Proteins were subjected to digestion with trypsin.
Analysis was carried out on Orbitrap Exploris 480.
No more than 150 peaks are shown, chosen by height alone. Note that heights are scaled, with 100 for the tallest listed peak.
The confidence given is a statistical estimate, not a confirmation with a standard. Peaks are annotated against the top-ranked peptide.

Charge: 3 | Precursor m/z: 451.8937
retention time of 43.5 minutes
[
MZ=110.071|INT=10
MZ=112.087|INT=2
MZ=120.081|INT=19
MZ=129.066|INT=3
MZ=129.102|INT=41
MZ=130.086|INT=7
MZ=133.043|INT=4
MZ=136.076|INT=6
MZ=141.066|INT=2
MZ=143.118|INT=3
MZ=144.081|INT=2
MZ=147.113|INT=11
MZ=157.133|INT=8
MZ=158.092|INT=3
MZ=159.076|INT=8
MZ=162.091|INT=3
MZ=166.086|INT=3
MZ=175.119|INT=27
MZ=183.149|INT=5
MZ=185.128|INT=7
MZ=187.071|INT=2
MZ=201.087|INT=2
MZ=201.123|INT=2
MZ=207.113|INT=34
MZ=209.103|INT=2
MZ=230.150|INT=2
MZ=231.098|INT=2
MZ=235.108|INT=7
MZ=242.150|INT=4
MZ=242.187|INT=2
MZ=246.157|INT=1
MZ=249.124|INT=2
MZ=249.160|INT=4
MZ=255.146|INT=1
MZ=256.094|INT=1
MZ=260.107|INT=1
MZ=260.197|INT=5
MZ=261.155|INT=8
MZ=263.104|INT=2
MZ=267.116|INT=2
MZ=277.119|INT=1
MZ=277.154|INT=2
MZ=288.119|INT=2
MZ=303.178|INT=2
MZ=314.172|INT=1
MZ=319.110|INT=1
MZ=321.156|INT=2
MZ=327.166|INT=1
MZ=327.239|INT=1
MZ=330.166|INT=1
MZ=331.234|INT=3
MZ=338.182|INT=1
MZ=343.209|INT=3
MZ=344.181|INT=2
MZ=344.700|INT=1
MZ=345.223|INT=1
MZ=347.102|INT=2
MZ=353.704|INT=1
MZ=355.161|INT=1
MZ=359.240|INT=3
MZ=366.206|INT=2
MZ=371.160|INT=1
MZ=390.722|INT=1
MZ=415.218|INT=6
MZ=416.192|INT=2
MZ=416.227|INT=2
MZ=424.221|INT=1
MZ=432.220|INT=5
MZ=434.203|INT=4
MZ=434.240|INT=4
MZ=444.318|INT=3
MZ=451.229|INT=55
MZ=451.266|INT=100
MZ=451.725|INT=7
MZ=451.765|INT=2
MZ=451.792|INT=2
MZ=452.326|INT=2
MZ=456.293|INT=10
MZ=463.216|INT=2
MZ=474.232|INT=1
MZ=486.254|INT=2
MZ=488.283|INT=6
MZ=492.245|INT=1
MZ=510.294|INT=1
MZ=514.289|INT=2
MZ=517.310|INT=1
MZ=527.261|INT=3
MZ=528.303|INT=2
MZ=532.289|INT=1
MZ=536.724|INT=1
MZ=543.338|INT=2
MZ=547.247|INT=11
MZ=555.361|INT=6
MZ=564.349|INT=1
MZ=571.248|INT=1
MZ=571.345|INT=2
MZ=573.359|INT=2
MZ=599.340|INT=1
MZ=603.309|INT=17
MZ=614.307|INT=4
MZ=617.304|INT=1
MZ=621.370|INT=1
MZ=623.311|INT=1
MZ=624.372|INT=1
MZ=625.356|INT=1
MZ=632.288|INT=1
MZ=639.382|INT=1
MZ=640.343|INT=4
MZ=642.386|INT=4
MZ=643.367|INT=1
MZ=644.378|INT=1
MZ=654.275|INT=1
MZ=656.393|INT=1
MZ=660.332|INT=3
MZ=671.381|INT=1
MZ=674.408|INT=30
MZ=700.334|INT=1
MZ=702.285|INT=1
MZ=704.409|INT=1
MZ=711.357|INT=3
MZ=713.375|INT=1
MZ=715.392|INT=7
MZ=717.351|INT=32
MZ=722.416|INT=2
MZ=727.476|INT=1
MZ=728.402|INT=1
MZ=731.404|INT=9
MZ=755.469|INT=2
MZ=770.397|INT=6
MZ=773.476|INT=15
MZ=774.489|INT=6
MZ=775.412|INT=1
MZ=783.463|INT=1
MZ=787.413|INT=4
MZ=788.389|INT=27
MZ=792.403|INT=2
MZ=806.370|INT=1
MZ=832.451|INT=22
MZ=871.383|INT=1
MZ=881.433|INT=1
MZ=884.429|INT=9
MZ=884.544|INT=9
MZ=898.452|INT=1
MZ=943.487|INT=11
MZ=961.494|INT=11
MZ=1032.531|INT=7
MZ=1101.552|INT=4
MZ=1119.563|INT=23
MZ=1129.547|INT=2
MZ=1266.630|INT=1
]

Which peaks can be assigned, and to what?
[(175.119, "y1 +R"), (246.157, "y2 +A"), (359.240, "y3 +L"), (488.283, "y4 +E"), (603.309, "y5 +D"), (731.404, "y6 +K"), (366.206, "y6++"), (832.451, "y7 +T"), (961.494, "y8 +E"), (1032.531, "y9 +A"), (1119.563, "y10 +S"), (1266.630, "y11 +F"), (235.108, "b2 +SF"), (158.092, "y1-NH3"), (943.487, "y8-H2O"), (1101.552, "y10-H2O"), (207.113, "a2"), (288.119, "int. SAE"), (314.172, "int. ELA"), (486.254, "int. KDEL"), (112.087, "immonium R-NH3"), (120.081, "immonium F")]

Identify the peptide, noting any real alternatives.
SFSAETKDELAR
Certainty: near certain, 99%
Probably mixed in: KVTELALK, charge 2, m/z 451.29; its peaks: y1 147.113, y2 260.197, y3 331.234, y4 444.318, b5 571.345, y5 573.359, b6 642.386, y6 674.408, b7 755.469, y7 773.476